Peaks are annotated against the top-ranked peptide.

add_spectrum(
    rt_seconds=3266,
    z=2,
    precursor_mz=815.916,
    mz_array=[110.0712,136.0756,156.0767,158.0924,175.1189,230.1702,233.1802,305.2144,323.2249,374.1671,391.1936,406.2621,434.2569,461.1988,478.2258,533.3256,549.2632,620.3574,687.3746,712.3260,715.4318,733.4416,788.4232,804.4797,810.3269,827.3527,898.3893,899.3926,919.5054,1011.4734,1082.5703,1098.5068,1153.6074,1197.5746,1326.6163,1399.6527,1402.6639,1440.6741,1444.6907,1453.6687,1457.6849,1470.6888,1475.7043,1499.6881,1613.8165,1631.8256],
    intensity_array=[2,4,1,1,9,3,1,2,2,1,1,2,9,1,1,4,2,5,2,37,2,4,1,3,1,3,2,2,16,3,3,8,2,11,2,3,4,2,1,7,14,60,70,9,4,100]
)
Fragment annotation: [(175.12, "y1"), (391.19, "y3"), (478.23, "y4"), (549.26, "y5"), (712.33, "y6"), (827.35, "y7"), (898.39, "y8"), (1011.47, "y9"), (1098.51, "y10"), (1197.57, "y11"), (434.26, "b1"), (533.33, "b2"), (620.36, "b3"), (733.44, "b4"), (804.48, "b5"), (919.51, "b6"), (1082.57, "b7"), (1153.61, "b8"), (158.09, "y1-NH3"), (374.17, "y3-NH3"), (461.20, "y4-NH3"), (810.33, "y7-NH3"), (715.43, "b4-H2O"), (406.26, "a1"), (136.08, "imm Y"), (305.21, "cleaved tag"), (899.39, "y8 M+1")]
Match: [+304.2071]-EVSLADYASSER - secure
Chemical formula: C63[13C]7H112N16[15N]2O26; Cleavages seen: 10 of 11; Source protein: 85/88 kDa calcium-independent phospholipase A2 (Pla2g6, P97570); Protein positions: 26-37; Measured neutral mass: 1629.817 Da; Order taken from the database: S10-E11

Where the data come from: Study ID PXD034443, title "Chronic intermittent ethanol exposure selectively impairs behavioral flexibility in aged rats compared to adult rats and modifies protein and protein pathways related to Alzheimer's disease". The biological source of the sample is Rattus norvegicus. Conditions of this sample: material: hippocampus; time: young adult (8 weeks old at start); tmt mix: ethanol gavage and water gavage rats; fraction: 15. Proteins were digested with trypsin. The spectra were recorded on Q Exactive HF.